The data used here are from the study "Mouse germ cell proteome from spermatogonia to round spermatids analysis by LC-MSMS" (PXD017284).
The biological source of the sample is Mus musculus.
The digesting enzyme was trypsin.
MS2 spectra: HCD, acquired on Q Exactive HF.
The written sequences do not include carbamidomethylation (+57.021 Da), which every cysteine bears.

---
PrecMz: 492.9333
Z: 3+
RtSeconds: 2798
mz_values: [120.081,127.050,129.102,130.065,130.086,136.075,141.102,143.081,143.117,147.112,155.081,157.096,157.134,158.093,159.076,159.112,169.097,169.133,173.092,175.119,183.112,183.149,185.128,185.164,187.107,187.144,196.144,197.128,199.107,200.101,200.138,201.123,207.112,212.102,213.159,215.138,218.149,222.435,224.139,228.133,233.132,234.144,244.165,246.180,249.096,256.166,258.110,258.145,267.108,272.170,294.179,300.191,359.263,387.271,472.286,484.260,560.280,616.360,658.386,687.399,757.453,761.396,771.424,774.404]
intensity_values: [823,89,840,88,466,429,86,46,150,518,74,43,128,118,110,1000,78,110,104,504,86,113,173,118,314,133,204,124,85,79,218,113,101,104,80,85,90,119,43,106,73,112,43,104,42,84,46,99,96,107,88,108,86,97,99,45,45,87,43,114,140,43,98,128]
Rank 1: SVLATGSSSAQELVK
ID confidence: 0.99
Mods: none | Chemical formula: C62H109N17O24 | Monoisotopic mass: 1475.7831 Da | Precursor mass error: -3.4 ppm | Explained intensity: 36% | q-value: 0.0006 | Order not shown by the fragments: S1-V2, A4-S9, Q11-E12
Peak identities: {"147.112": "y_1+ +K", "246.180": "y_2+ +V", "359.263": "y_3+ +L", "616.360": "y_5+ +QE", "687.399": "y_6+ +A", "187.107": "b_2+ +SV", "300.191": "b_3+ +L", "129.102": "y_1-H2O+", "130.086": "y_1-NH3+", "169.097": "b_2-H2O+", "159.112": "a_2+"}